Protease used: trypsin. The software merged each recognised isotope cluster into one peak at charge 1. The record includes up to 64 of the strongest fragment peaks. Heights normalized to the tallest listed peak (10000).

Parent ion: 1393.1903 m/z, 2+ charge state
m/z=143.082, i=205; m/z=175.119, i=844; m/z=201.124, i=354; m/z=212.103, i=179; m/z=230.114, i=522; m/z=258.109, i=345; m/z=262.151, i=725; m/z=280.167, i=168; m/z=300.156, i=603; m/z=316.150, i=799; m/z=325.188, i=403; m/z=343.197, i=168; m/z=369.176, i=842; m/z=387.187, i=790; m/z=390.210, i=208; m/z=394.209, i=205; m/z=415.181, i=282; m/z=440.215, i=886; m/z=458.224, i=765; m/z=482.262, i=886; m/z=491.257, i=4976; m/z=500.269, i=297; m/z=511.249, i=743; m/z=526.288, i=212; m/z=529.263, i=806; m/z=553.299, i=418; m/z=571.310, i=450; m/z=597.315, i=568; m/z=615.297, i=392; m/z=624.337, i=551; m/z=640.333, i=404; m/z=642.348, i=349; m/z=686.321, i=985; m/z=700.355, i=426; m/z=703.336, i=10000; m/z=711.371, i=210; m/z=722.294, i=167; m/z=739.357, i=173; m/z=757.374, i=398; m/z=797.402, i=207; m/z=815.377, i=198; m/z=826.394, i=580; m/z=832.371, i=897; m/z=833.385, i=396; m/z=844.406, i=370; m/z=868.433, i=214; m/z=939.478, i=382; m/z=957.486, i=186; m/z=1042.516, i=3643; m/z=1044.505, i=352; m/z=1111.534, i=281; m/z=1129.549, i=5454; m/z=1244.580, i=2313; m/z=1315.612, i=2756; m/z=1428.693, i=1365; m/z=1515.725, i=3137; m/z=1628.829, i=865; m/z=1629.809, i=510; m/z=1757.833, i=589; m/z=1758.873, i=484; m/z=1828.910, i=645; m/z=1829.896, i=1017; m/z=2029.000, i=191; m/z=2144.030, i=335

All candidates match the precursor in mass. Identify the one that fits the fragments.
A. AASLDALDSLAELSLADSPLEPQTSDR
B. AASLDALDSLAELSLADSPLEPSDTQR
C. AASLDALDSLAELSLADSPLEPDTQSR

AASLDALDSLAELSLADSPLEPDTQSR, option C. In terms of matched b and y ions, the counts are 23 for A, 23 for B and 26 for C.

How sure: very high, 99%
Fragment annotation: 703.336 y6 | 1129.549 y10 | 491.257 y4 | 1042.516 y9 | 1515.725 y14 | 1315.612 y12 | 1244.580 y11 | 1428.693 y13 | 832.371 y7 | 440.215 b5-H2O | 1628.829 y15 | 175.119 y1 | 529.263 b6 | 316.150 int SLD | 387.187 int ASLD | 458.224 b5 | 511.249 b6-H2O | 262.151 y2 | 1828.910 y17 | 300.156 int LDA | 1757.833 y16 | 826.394 b9-H2O | 624.337 b7-H2O | 230.114 b3 | 325.188 b4-H2O | 757.374 b8 | 939.478 b10-H2O | 844.406 b9 | 201.124 int SL | 642.348 b7 | 2144.030 y20 | 415.181 int DALD | 1111.534 y10-H2O | 390.210 y3 | 143.082 b2 | 2029.000 y19 | 957.486 b10 | 212.103 b3-H2O | 739.357 b8-H2O | 343.197 b4